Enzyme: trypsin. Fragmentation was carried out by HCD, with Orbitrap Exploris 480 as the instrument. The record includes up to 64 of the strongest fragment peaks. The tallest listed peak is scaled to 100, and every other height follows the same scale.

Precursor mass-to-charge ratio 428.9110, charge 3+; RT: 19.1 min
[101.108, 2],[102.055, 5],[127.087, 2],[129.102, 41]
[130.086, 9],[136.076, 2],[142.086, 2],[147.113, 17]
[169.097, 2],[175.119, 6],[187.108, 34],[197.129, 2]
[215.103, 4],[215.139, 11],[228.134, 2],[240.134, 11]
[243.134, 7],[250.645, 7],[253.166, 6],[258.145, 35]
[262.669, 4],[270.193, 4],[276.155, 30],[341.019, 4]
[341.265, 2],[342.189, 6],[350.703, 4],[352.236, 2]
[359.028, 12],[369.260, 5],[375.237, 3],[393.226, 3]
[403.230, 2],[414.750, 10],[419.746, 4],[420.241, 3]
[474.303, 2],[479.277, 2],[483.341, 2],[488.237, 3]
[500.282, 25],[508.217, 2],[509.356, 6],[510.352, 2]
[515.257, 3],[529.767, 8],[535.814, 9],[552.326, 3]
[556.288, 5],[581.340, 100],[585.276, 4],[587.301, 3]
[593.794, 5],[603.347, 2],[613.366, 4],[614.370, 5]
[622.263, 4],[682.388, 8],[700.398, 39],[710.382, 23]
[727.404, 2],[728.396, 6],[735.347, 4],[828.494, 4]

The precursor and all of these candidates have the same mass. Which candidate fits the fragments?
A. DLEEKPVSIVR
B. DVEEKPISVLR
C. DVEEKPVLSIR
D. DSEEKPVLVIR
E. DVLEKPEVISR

E (DVLEKPEVISR). For the b and y ions, the match counts are 2 for A, 4 for B, 4 for C, 1 for D and 11 for E.

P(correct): 99%
Peak labels:
y1	175.12
y3	375.24
y4	474.30
y5	603.35
y6	700.40
y6(2+)	350.70
y7	828.49
y7(2+)	414.75
y8(2+)	479.28
y9(2+)	535.81
b2	215.10
y6-NH3(2+)	342.19
a2	187.11
imm K	101.11
imm E	102.06
Another precursor seems to contribute: ARNPILNSMDR, charge 3, m/z 429.56; its peaks: y4 508.22, b5 552.33, y5 622.26, y6 735.35